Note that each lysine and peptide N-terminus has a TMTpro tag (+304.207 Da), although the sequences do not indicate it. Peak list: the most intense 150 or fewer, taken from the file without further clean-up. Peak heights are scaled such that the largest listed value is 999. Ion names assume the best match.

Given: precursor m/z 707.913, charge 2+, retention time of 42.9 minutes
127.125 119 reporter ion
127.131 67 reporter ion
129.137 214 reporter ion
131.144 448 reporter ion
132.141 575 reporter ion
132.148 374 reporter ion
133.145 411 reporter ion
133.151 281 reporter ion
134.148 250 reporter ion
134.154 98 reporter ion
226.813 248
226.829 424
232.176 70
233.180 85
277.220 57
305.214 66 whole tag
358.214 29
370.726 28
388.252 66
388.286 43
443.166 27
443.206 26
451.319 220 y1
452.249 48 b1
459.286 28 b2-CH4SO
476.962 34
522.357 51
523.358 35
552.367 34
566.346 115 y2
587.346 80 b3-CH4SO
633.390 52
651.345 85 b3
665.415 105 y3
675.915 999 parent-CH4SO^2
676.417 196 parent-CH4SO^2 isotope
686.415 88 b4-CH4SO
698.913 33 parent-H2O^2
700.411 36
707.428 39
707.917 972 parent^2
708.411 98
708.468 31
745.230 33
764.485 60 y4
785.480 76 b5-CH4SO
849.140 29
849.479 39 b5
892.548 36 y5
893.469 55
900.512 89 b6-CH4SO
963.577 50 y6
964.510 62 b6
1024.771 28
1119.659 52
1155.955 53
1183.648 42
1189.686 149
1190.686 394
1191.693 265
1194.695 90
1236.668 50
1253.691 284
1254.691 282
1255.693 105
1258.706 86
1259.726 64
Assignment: M[Oxidation]AQVVDK
Conf.: 0.99
Could also be: none found
Modifications: oxidation on M1 | Explained intensity: 64% | Cleavages seen: 6 of 6 | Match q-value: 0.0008 | Precursor neutral mass: 1413.811 Da

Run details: The sample was digested using trypsin. Which instrument? Orbitrap Fusion Lumos.